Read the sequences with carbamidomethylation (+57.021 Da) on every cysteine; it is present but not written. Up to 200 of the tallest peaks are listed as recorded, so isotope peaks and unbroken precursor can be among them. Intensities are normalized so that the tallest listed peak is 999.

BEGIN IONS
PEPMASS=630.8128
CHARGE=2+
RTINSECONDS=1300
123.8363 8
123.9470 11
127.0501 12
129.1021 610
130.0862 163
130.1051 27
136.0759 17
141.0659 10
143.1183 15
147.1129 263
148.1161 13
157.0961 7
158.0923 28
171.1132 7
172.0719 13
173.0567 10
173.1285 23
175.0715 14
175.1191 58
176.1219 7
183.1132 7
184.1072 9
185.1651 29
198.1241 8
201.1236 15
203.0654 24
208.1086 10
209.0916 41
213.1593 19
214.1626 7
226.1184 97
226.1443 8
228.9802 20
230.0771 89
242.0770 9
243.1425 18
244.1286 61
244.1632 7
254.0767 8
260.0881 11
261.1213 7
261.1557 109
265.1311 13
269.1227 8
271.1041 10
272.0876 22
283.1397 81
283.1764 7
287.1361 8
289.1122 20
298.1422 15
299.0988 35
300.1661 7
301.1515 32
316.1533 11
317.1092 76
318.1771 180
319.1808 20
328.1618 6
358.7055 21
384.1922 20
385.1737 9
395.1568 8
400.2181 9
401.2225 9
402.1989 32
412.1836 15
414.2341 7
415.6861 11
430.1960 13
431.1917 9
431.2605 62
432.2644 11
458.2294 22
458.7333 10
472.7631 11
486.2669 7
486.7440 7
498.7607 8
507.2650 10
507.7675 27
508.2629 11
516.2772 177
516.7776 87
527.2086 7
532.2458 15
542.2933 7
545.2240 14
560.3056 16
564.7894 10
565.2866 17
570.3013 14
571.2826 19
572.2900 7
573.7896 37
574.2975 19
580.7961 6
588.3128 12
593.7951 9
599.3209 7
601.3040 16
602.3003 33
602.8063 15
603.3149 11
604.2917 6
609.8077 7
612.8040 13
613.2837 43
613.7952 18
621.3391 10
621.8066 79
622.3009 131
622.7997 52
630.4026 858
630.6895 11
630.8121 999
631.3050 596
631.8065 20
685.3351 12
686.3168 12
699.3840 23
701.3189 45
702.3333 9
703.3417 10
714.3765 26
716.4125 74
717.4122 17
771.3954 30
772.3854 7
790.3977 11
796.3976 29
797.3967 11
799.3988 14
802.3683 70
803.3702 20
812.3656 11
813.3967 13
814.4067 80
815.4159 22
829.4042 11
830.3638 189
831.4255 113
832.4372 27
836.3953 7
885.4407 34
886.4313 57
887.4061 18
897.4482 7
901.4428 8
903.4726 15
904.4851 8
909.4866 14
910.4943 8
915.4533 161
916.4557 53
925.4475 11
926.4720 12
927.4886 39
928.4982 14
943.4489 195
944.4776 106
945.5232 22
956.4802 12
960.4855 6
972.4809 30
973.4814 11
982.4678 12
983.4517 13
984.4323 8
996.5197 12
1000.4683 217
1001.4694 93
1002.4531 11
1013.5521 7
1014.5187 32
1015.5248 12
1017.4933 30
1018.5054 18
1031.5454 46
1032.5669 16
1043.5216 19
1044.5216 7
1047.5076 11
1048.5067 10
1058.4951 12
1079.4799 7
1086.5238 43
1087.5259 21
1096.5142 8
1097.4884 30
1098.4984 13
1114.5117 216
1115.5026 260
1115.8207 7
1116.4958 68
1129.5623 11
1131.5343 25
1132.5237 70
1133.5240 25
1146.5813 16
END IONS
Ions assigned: y1-H2O 129.10; y1-NH3 130.09; y1-H2O isotope 130.11; internal-IG-CO 143.12; y1 147.11; y1 isotope 148.12; internal-IG 171.11; internal-GN 172.07; internal-GD 173.06; internal-SL-CO 173.13; internal-DS-CO 175.07; internal-SL-H2O 183.11; internal-SL 201.12; internal-DS 203.07; b3 230.08; internal-GDS-H2O 242.08; y2-NH3 244.13; internal-GDS 260.09; y2 261.16; a4 289.11; b4-H2O 299.10; y3-H2O 300.17; y3-NH3 301.15; b4 317.11; y3 318.18; y3 isotope 319.18; y6 2+ 358.71; a5 402.20; b5-H2O 412.18; y4-NH3 414.23; b8 2+ 415.69; b5 430.20; y4 431.26; y4 isotope 432.26; y8 2+ 472.76; y9-NH3 2+ 507.77; y9 2+ 516.28; y9 2+ isotope 516.78; b6-H2O 527.21; y5-H2O 542.29; b6 545.22; y5 560.31; y10-H2O 2+ 564.79; y10 2+ 573.79; y11 2+ 602.30; y11 2+ isotope 602.81; precursor-H2O 2+ 621.81; precursor-NH3 2+ 622.30; precursor-NH3 2+ isotope 622.80; precursor 2+ 630.81; y6-NH3 699.38; b7 701.32; a8 802.37; a8 isotope 803.37; y7-NH3 814.41; y7-NH3 isotope 815.42; b8 830.36; y7 831.43; a9 915.45; a9 isotope 916.46; y8-NH3 927.49; y8-NH3 isotope 928.50; b9 943.45; a10 972.48; a10 isotope 973.48; b10-H2O 982.47; b10-NH3 983.45; b10 1000.47; b10 isotope 1001.47; y9-NH3 1014.52; y9-NH3 isotope 1015.52; y9 1031.55; a11 1086.52; a11 isotope 1087.53; b11-NH3 1097.49; b11-NH3 isotope 1098.50; b11 1114.51; y10 1146.58
Sequences that fit:
#1 GGDSLDREIGNK | high, 99%
PTMs: none; Chemical formula: C50H85N17O21; Mass error: +0.4 ppm; Matched intensity: 59%; Bond coverage: 11 of 11; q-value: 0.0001; Order not shown by the fragments: none

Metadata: Conditions of this sample: organism: Metallosphaera javensis; material: whole cells; treatment: none (host monoculture). The peptides result from digestion with trypsin. Recorded with HCD fragmentation (instrument: Orbitrap Exploris 480).